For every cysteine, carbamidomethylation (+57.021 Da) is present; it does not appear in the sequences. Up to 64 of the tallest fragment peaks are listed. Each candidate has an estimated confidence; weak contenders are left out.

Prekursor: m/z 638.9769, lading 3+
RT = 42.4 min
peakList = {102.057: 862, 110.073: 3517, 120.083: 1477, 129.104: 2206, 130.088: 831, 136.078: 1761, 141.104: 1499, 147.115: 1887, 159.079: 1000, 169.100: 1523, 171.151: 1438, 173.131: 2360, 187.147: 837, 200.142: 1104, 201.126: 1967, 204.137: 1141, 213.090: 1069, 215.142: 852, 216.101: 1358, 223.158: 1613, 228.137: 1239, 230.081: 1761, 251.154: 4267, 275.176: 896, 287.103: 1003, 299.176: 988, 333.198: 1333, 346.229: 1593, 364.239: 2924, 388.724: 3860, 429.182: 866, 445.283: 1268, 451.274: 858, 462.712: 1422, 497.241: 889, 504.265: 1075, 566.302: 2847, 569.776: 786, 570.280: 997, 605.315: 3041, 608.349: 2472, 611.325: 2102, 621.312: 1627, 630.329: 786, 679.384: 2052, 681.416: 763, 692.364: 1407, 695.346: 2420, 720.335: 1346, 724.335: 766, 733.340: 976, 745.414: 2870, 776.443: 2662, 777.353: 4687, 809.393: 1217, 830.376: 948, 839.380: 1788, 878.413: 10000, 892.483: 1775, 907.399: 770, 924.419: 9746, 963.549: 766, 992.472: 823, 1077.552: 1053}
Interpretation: HLISDENDITGDTGNWK
Match confidence: confident, 99%
Modifications: none | Calculated mass: 1913.8755 Da | Mass error: +17.4 ppm | Share of listed intensity explained: 59% | From protein: Dihydroorotase (pyrC, A0A1D2LDK1) | Location: 263-279 | Peptide ends: one end was not made by the enzyme | Stretches of unproven order: H1-L2, G14-N15
Interpreted peaks:
  102.057 imm E
  110.073 imm H
  129.104 y1-H2O
  130.088 y1-NH3
  147.115 y1
  159.079 TG internal
  173.131 IS-CO internal
  187.147 IT-CO internal
  201.126 IS internal
  215.142 IT internal
  223.158 a2
  230.081 ND internal
  251.154 b2
  333.198 y2
  346.229 b3-H2O
  364.239 b3
  451.274 b4
  462.712 b8^2
  504.265 y4
  566.302 b5
  569.776 b10^2
  570.280 b10^2 13C
  605.315 y5
  695.346 b6
  720.335 y6
  777.353 y7
  809.393 b7
  878.413 y8
  907.399 b8-NH3
  924.419 b8

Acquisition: Conditions of this sample: material: bacterial cells; medium: meat simulation medium; time: exponential growth phase. The proteins underwent trypsin digestion. Instrument = Q Exactive HF-X; fragmentation = HCD.